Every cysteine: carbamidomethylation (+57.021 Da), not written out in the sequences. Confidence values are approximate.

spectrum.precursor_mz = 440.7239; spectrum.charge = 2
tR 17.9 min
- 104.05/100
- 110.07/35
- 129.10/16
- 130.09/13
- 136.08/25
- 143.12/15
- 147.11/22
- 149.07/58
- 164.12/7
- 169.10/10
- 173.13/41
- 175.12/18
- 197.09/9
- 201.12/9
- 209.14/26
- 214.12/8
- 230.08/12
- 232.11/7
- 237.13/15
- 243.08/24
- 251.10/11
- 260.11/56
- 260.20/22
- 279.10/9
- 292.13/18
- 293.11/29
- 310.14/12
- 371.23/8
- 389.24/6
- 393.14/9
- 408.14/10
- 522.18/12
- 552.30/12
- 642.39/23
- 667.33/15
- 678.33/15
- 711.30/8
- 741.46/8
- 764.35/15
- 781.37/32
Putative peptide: VNDYEIK
Chance of being right: 99%
Also possible: n/a
Mods: none
Formula: C39H61N9O14
Calculated monoisotopic mass: 879.4338 Da
Share of listed intensity explained: 29%
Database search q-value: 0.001
Measured neutral mass: 879.433 Da
Explained peaks:
- y1-H2O, 129.10
- y1-NH3, 130.09
- imm Y, 136.08
- y1, 147.11
- b2-NH3, 197.09
- b2, 214.12
- y2, 260.20
- y3-H2O, 371.23
- y3, 389.24
- int(NDY), 393.14
- int(DYE), 408.14
- int(NDYE), 522.18
- y4, 552.30
- y5, 667.33
- y6-NH3, 764.35
- y6, 781.37

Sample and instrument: Digestion protease: trypsin. Data were collected with HCD fragmentation on Q Exactive HF.